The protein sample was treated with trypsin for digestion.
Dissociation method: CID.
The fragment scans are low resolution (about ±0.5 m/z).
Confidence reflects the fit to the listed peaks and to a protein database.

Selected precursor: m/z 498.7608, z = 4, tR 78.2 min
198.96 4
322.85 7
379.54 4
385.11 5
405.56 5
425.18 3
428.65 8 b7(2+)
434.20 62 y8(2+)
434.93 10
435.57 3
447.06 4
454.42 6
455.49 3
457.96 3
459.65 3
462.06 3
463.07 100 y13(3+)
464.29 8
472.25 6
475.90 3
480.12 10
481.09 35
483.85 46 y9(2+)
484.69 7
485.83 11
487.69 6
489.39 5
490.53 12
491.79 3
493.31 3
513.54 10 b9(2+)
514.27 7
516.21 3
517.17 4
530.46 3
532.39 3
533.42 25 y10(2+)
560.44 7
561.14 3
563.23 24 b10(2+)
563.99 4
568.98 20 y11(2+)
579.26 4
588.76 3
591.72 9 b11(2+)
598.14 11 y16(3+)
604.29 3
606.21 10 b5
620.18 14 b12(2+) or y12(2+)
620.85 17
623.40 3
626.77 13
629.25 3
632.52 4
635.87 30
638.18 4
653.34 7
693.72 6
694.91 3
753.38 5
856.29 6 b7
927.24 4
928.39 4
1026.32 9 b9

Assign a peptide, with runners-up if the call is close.
ISFEEFCAVVGGLDIHKK
Certainty: confident, 99%

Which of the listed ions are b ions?
b5, b7, b9, b10 and b11.

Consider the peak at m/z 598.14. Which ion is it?
What appears at m/z 598.14 is y16(3+), namely the last 16 residues (FEEFCAVVGGLDIHKK), charge 3+.